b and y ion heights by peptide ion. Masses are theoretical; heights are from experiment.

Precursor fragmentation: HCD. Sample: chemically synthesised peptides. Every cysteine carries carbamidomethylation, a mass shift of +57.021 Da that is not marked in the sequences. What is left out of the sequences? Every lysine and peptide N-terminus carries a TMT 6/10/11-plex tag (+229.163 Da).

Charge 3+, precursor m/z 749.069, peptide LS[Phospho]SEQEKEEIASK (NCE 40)
[343.2543,93.02] (b1)
[376.2757,89.99] (y1)
[463.3078,83.98] (y2)
[534.3448,100.00] (y3)
[631.8896,41.99] (y7^2)
[647.4290,49.00] (y4)
[696.4109,7.00] (y8^2)
[760.4402,36.01] (y9^2)
[776.4716,37.01] (y5)
[824.9615,11.00] (y10^2)
[905.5141,27.00] (y6)

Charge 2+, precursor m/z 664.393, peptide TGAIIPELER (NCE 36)
[175.1190,62.01] (y1)
[304.1616,4.00] (y2)
[331.2179,20.00] (b1)
[388.2393,10.00] (b2)
[417.2456,38.99] (y3)
[459.2765,35.01] (b3)
[546.2882,1.00] (y4)
[572.3605,85.01] (b4)
[643.3409,34.01] (y5)
[685.4446,100.00] (b5)
[756.4250,14.00] (y6)
[782.4974,1.00] (b6)
[869.5091,14.00] (y7)
[911.5400,33.01] (b7)
[940.5462,7.00] (y8)
[997.5677,36.01] (y9)
[1024.6240,8.00] (b8)
[1153.6666,15.00] (b9)

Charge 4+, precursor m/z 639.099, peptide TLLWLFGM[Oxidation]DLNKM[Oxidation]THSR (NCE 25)
[175.1190,1.22] (y1)
[262.1510,2.44] (y2)
[399.2099,1.22] (y3)
[411.2308,4.88] (y8^3)
[444.3019,4.88] (b2)
[498.5849,2.44] (y10^3)
[500.2576,1.22] (y4)
[517.5921,14.64] (y11^3)
[557.3860,39.01] (b3)
[559.8005,6.10] (y7^2)
[566.6149,45.12] (y12^3)
[604.3096,14.64] (y13^3)
[616.3426,9.75] (y8^2)
[647.2930,1.22] (y5)
[666.3360,4.88] (y14^3)
[673.8560,12.19] (y9^2)
[743.4653,74.41] (b4)
[747.3737,15.86] (y10^2)
[775.8845,85.35] (y11^2)
[849.4187,100.00] (y12^2)
[856.5494,54.88] (b5)
[905.9607,19.51] (y13^2)
[999.0004,2.44] (y14^2)
[1003.6178,7.32] (b6)
[1060.6393,2.44] (b7)
[1322.7017,2.44] (b9)